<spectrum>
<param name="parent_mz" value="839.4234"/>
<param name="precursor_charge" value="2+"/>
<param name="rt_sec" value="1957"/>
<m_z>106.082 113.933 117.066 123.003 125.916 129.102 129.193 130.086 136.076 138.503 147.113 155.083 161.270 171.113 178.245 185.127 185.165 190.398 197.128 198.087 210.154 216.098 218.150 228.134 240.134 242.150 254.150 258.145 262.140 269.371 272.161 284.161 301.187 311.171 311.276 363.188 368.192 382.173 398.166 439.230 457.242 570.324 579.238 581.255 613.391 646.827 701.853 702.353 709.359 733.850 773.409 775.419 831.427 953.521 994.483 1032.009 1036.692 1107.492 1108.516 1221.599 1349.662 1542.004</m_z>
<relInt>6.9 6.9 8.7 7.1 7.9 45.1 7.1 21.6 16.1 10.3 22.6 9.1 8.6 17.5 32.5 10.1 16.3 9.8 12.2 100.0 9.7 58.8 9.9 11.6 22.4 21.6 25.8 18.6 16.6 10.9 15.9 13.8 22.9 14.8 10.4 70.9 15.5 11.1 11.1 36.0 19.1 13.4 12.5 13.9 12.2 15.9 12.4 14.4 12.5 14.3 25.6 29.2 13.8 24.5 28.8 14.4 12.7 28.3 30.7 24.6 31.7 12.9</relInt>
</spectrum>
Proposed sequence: GSALGALNGVEKW[Dioxidation]TDK
Chance of being right: 90%
Backbone bonds with an ion: 10 of 15
Protein's organism: Prevotella intermedia
Assigned peaks:
  117.066 a2
  129.102 y1-H2O
  130.086 y1-NH3
  147.113 y1
  171.113 int LG
  185.127 int AL
  198.087 b3-H2O
  216.098 b3
  228.134 int LN
  240.134 int EK-H2O
  242.150 int ALG
  254.150 int SAL-H2O
  258.145 int EK
  262.140 y2
  272.161 int SAL
  311.171 b4-H2O
  363.188 y3
  368.192 b5-H2O
  439.230 b6-H2O
  457.242 b6
  570.324 b7
  581.255 y4
  646.827 y11 2+
  994.483 y8
  1108.516 y9
  1221.599 y10
  1349.662 y12

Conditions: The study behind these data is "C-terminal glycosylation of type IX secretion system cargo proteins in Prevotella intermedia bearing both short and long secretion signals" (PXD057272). In terms of species, the sample is from Prevotella intermedia ATCC 25611 = DSM 20706. The sample: strain: ATCC 25611; medium: brain-heart infusion and tryptic soy broth with hemin, vitamin K and cysteine; time: 24 h growth. Protein digestion was performed with trypsin. Data acquired on Orbitrap Fusion Lumos.